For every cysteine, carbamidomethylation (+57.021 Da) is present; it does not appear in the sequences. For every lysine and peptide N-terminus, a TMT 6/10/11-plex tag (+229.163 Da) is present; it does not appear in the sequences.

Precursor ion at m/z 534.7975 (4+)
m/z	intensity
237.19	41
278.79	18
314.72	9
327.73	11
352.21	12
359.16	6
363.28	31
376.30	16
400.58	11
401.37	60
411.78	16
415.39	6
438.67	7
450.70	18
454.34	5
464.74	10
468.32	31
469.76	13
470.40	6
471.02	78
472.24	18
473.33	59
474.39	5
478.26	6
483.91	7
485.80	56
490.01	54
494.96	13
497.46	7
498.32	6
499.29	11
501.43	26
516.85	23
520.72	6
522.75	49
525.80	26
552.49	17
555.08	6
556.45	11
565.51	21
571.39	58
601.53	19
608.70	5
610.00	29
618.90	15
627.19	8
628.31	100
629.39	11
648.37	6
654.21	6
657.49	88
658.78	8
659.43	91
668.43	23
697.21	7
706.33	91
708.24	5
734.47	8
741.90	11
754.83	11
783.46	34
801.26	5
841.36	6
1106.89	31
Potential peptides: {"ELVGPPLAETVFT(ph)PK": "99%"}
Theoretical neutral mass: 2135.1685 Da; Precursor mass error: -3.6 ppm; Bond coverage: 12 of 14; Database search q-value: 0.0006; Protein's organism: Homo sapiens; Observed mass: 2135.161 Da; Order not fixed by the main ion series: L2-V3, A8-E9
Peaks accounted for: 376.30 = y1, 473.33 = y2, 654.21 = y3, 327.73 = y3²⁺, 801.26 = y4, 401.37 = y4²⁺, 450.70 = y5²⁺, 501.43 = y6²⁺, 601.53 = y8²⁺, 706.33 = y10²⁺, 754.83 = y11²⁺, 359.16 = b1, 571.39 = b3, 628.31 = b4, 314.72 = b4²⁺, 411.78 = b6²⁺, 468.32 = b7²⁺, 618.90 = b10²⁺, 668.43 = b11²⁺, 741.90 = b12²⁺, 556.45 = y3-H3PO4, 278.79 = y3-H3PO4²⁺, 352.21 = y4-H3PO4²⁺, 516.85 = y7-H3PO4²⁺, 552.49 = y8-H3PO4²⁺, 608.70 = y9-H3PO4²⁺, 734.47 = y12-H3PO4²⁺, 454.34 = b2-H2O, 494.96 = b8-H2O²⁺, 610.00 = b10-H2O²⁺, 659.43 = b11-H2O²⁺, 657.49 = y10-H3PO4²⁺ or y9²⁺, 783.46 = y12²⁺ or b13-H3PO4²⁺, 474.39 = y2 M+1, 629.39 = b4 M+1

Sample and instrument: Sample organism: Homo sapiens. Sample details: strain: HEK293T; material: cells; extract: phosphopeptide enrichment (Fe-NTA); fraction: 6. Digestion was done with trypsin. Precursors were fragmented using CID; instrument: Orbitrap Fusion Lumos. Fragment masses are of low resolution, good to about 0.5 m/z.